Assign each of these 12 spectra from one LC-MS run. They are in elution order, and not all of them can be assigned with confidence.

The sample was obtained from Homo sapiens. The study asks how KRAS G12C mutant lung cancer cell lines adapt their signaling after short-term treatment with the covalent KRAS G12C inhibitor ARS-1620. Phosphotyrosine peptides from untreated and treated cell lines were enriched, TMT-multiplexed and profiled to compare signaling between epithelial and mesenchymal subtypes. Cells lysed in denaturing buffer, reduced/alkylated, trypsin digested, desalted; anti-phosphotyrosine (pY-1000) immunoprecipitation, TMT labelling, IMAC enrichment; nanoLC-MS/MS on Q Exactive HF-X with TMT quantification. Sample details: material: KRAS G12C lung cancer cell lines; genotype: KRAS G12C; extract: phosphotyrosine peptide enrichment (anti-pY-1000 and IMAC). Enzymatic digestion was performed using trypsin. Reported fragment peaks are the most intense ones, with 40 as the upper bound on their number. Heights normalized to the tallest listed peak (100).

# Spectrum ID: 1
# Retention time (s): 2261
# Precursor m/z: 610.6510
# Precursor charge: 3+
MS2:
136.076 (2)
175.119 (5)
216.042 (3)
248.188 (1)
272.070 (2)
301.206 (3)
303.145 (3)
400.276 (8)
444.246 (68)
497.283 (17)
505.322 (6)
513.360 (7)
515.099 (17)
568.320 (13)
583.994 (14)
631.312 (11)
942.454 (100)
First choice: [TMT6plex]-AVLY[Phospho]ADYRAPGPAR as its M+1 isotope (0.99)
PTMs: a TMT 6/10/11-plex tag on the N-terminus and phosphorylation on Y4
Molecular formula: C77[13C]4H127N21[15N]O24P
Taxon: Homo sapiens
Identified fragments: Imm-Y = 136.076, y(1) = 175.119, Imm-Y(ph) = 216.042, b(1) = 301.206, b(2) = 400.276, y(8)++ = 444.246, y(5) = 497.283, b(3) = 513.360, y(6) = 568.320, b(8)++ = 631.312, b(6) = 942.454

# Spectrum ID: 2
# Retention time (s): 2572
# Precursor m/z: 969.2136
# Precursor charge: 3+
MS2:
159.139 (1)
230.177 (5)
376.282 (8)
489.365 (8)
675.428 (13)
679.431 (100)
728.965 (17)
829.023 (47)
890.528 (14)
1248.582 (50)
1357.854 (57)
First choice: [TMT6plex]-MK[TMT6plex]GDY[Phospho]DVTVPK[TMT6plex]VEGEIK[TMT6plex] as its M+1 isotope (0.90)
PTMs: a TMT 6/10/11-plex tag on the N-terminus, a TMT 6/10/11-plex tag on K2, phosphorylation on Y5, a TMT 6/10/11-plex tag on K11 and a TMT 6/10/11-plex tag on K17
Molecular formula: C116[13C]16H219N24[15N]4O39PS
Taxon: Homo sapiens
Identified fragments: y(1) = 376.282, y(2) = 489.365, y(4) = 675.428, y(8)++ = 679.431, y(9)++ = 728.965, y(11)++ = 829.023, b(4) = 890.528, b(6) = 1248.582, y(8) = 1357.854

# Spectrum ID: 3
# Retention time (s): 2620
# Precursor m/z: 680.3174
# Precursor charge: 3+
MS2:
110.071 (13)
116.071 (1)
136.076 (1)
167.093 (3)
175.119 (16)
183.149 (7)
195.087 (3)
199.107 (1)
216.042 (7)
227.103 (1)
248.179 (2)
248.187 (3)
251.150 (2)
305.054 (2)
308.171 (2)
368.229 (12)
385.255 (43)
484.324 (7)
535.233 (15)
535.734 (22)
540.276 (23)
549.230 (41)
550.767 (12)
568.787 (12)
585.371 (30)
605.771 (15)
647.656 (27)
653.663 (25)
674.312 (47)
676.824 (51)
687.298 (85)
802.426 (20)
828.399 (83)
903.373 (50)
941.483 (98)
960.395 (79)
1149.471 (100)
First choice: [TMT6plex]-Y[Phospho]VDSEGHLY[Phospho]TVPIR as its M+1 isotope (0.95)
PTMs: a TMT 6/10/11-plex tag on the N-terminus, phosphorylation on Y1 and phosphorylation on Y9
Molecular formula: C83[13C]4H135N20[15N]O31P2
Taxon: Homo sapiens
Identified fragments: Imm-H = 110.071, Imm-Y = 136.076, GH-CO internal = 167.093, y(1) = 175.119, GH internal = 195.087, Imm-Y(ph) = 216.042, HL internal = 251.150, GHL internal = 308.171, y(3)-NH3 = 368.229, y(3) = 385.255, y(4) = 484.324, b(7)++ = 549.230, y(5) = 585.371, b(8)++ = 605.771, precursor-NH3+++ = 674.312, b(3) = 687.298, y(6) = 828.399, b(5) = 903.373, y(7) = 941.483, b(6) = 960.395

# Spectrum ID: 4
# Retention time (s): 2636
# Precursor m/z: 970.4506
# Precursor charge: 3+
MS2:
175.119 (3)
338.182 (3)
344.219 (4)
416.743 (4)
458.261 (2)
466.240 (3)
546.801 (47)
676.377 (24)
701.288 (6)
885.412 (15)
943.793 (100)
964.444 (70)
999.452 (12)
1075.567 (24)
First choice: [TMT6plex]-NNY[Phospho]ALNTTATY[Phospho]AEPYRPIQYR as its M+1 isotope (0.50); or [TMT6plex]-NNY[Phospho]ALNTT[Phospho]ATYAEPYRPIQYR as its M+1 isotope (0.20); or [TMT6plex]-NNY[Phospho]ALNTTAT[Phospho]YAEPYRPIQYR as its M+1 isotope (0.15); or [TMT6plex]-NNY[Phospho]ALNT[Phospho]TATYAEPYRPIQYR as its M+1 isotope (0.10)
Taxon: Homo sapiens
Identified fragments (best match): y(1) = 175.119, y(2) = 338.182, y(6)++ = 416.743, y(3) = 466.240, y(8)++ = 546.801, y(5) = 676.377, b(3) = 701.288, b(5) = 885.412, precursor-NH3+++ = 964.444, b(6) = 999.452, y(8)-NH3 = 1075.567

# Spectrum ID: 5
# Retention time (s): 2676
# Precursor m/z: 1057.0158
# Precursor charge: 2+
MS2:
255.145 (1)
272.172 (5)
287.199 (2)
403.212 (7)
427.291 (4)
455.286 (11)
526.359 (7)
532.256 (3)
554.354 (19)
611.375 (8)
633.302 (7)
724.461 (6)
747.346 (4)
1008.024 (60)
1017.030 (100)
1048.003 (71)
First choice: [TMT6plex]-PAVGIY[Phospho]NDNINTEMPR (0.90)
PTMs: a TMT 6/10/11-plex tag on the N-terminus and phosphorylation on Y6
Molecular formula: C85[13C]4H143N23[15N]O31PS
Precursor mass error: +12.1 ppm
Taxon: Homo sapiens
Identified fragments: y(2)-NH3 = 255.145, y(2) = 272.172, y(3) = 403.212, y(4) = 532.256, b(4) = 554.354, y(5) = 633.302, y(6) = 747.346, precursor-H3PO4++ = 1008.024, precursor-H2O++ = 1048.003

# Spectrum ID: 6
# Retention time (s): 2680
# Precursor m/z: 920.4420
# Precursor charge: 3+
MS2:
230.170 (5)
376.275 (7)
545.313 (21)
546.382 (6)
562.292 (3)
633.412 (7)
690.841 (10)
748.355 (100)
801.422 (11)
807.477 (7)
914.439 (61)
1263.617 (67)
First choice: [TMT6plex]-ISDFGMSRQEDGGVY[Phospho]SSSGLK[TMT6plex] as its M+1 isotope (0.90)
PTMs: a TMT 6/10/11-plex tag on the N-terminus, phosphorylation on Y15 and a TMT 6/10/11-plex tag on K21
Molecular formula: C109[13C]8H187N28[15N]2O42PS
Taxon: Homo sapiens
Identified fragments: cleaved tag = 230.170, y(1) = 376.275, b(3) = 545.313, y(3) = 546.382, b(8)++ = 562.292, y(4) = 633.412, b(10)++ = 690.841, b(11)++ = 748.355, y(6) = 807.477, precursor-NH3+++ = 914.439, y(10) = 1263.617

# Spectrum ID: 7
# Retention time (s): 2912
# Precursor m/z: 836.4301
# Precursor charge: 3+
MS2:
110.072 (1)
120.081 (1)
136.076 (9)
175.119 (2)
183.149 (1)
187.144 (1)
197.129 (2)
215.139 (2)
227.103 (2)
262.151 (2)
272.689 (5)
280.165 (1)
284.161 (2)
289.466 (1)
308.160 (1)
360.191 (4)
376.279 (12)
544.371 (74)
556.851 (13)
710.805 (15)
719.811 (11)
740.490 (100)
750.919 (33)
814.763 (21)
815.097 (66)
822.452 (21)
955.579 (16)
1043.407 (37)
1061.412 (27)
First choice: [TMT6plex]-ANGDY[Phospho]SGSYLTLSQPVPAK[TMT6plex] as its M+1 isotope (0.90)
PTMs: a TMT 6/10/11-plex tag on the N-terminus, phosphorylation on Y5 and a TMT 6/10/11-plex tag on K19
Molecular formula: C103[13C]8H175N24[15N]2O37P
Taxon: Homo sapiens
Identified fragments: Imm-Y = 136.076, LT-CO internal = 187.144, PV internal = 197.129, LT internal = 215.139, y(3)++ = 272.689, y(1) = 376.279, y(3) = 544.371, y(5) = 740.490, y(7) = 955.579, b(8)-H2O = 1043.407, b(8) = 1061.412

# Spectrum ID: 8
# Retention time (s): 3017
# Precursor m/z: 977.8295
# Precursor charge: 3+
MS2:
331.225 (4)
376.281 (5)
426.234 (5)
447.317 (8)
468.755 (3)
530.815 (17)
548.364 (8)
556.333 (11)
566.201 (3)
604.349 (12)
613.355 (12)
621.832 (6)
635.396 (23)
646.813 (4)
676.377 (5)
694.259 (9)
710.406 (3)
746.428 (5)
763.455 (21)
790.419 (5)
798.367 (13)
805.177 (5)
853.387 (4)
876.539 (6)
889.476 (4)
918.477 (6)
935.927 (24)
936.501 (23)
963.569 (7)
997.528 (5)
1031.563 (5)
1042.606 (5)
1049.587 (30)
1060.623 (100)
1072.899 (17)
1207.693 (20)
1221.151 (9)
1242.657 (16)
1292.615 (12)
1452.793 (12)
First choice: [TMT6plex]-TPQGPPEIY[Phospho]SDTQFPSLQSTAK[TMT6plex] as its M+1 isotope (0.98)
PTMs: a TMT 6/10/11-plex tag on the N-terminus, phosphorylation on Y9 and a TMT 6/10/11-plex tag on K22
Molecular formula: C122[13C]8H203N28[15N]2O44P
Taxon: Homo sapiens
Identified fragments: y(1) = 376.281, PSLQ internal = 426.234, y(2) = 447.317, y(8)++ = 530.815, y(3) = 548.364, b(3) = 556.333, y(9)++ = 604.349, b(4) = 613.355, y(4) = 635.396, b(5) = 710.406, y(5)-NH3 = 746.428, y(5) = 763.455, y(6) = 876.539, b(7) = 936.501, y(7) = 963.569, y(8)-H2O = 1042.606, b(8) = 1049.587, y(8) = 1060.623, y(9) = 1207.693, b(9) = 1292.615

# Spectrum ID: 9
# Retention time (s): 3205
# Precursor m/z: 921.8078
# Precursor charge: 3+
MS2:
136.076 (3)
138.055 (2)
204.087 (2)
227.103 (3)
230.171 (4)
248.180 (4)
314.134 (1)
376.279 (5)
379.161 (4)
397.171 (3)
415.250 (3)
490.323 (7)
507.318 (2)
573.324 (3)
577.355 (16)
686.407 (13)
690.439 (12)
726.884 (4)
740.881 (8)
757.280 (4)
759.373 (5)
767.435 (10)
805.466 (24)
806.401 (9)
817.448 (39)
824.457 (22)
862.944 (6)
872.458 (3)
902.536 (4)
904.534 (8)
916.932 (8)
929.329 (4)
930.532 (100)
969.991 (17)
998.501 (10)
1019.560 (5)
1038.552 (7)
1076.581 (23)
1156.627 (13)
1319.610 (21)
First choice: [TMT6plex]-QTNLMLPESTVY[Phospho]GDVDLSNK[TMT6plex] as its M+1 isotope (0.85)
PTMs: a TMT 6/10/11-plex tag on the N-terminus, phosphorylation on Y12 and a TMT 6/10/11-plex tag on K20
Molecular formula: C111[13C]8H195N26[15N]2O42PS
Taxon: Homo sapiens
Identified fragments: Imm-Y = 136.076, PE internal = 227.103, cleaved tag = 230.171, PES internal = 314.134, y(1) = 376.279, y(2) = 490.323, b(3) = 573.324, y(3) = 577.355, b(4) = 686.407, y(4) = 690.439, PESTVY[Phospho] internal = 757.280, y(5) = 805.466, b(5) = 817.448, a(6) = 902.536, y(6) = 904.534, y(14)++ = 916.932, b(6) = 930.532, y(7) = 1019.560, y(8) = 1076.581, b(8) = 1156.627, y(9) = 1319.610

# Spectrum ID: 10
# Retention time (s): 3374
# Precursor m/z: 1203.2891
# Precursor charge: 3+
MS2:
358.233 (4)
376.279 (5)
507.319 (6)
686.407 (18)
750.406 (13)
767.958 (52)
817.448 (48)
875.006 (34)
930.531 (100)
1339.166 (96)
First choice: [TMT6plex]-QTNLMLPESTVY[Phospho]GDVDLSNK[TMT6plex]INEMK[TMT6plex] as its M+1 isotope (0.65); or [TMT6plex]-QTNLMLPES[Phospho]TVYGDVDLSNK[TMT6plex]INEMK[TMT6plex] as its M+1 isotope (0.10); or [TMT6plex]-QTNLMLPEST[Phospho]VYGDVDLSNK[TMT6plex]INEMK[TMT6plex] as its M+1 isotope (0.10)
Taxon: Homo sapiens
Identified fragments (best match): b(1) = 358.233, y(1) = 376.279, y(2) = 507.319, b(4) = 686.407, y(4) = 750.406, y(9)++ = 767.958, b(5) = 817.448, y(11)++ = 875.006, b(6) = 930.531, y(19)++ = 1339.166

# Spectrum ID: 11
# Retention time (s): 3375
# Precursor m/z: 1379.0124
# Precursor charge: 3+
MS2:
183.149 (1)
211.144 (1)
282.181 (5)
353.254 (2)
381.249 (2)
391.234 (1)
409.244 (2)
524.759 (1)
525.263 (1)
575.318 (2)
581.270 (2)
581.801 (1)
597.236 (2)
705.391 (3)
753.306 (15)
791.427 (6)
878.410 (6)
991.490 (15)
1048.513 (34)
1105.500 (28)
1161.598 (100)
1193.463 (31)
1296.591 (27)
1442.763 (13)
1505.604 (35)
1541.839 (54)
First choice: [TMT6plex]-ENSGSSSIGIPIAVPTPSPPTIGPAAPGSAPGSQY[Phospho]GTM[Oxidation]TR as its M+2 isotope (0.90)
PTMs: a TMT 6/10/11-plex tag on the N-terminus, phosphorylation on Y35 and oxidation on M38
Molecular formula: C172[13C]4H284N46[15N]O63PS
Taxon: Homo sapiens
Identified fragments: IP-CO internal = 183.149, IP internal = 211.144, PIA internal = 282.181, IGIP internal = 381.249, PPTI internal = 409.244, y(5) = 581.270, y(10)++ = 597.236, y(14)++ = 753.306, b(7) = 878.410, b(8) = 991.490, b(9) = 1048.513, y(22)++ = 1105.500, b(10) = 1161.598, y(10) = 1193.463, y(26)++ = 1296.591, b(13) = 1442.763, y(14) = 1505.604, b(14) = 1541.839

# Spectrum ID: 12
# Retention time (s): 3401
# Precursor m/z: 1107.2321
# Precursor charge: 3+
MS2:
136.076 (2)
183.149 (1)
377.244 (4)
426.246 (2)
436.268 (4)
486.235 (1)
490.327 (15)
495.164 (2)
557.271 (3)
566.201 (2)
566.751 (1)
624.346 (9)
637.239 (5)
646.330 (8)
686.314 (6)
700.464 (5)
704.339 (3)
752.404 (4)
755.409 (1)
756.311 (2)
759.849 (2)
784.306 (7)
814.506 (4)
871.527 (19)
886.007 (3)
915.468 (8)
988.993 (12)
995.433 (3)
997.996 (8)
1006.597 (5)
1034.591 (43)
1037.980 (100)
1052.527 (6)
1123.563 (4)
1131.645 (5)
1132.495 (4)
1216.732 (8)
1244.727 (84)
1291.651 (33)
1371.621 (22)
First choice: [TMT6plex]-FIPINGYPIPPGYAAFPAAHY[Phospho]QPTGPPR as its M+1 isotope (0.50); or [TMT6plex]-FIPINGYPIPPGY[Phospho]AAFPAAHYQPTGPPR as its M+1 isotope (0.50)
Taxon: Homo sapiens
Identified fragments (best match): Imm-Y = 136.076, b(1) = 377.244, y(4) = 426.246, PPGYA internal = 486.235, b(2) = 490.327, PPGYAA internal = 557.271, y(9)++ = 566.751, y(6) = 624.346, y(12)++ = 686.314, b(4) = 700.464, y(7) = 752.404, y(13)++ = 759.849, b(5) = 814.506, b(6) = 871.527, y(8) = 995.433, a(7) = 1006.597, b(7) = 1034.591, y(19)++ = 1037.980, b(8) = 1131.645, y(9) = 1132.495, a(9) = 1216.732, b(9) = 1244.727, y(12) = 1371.621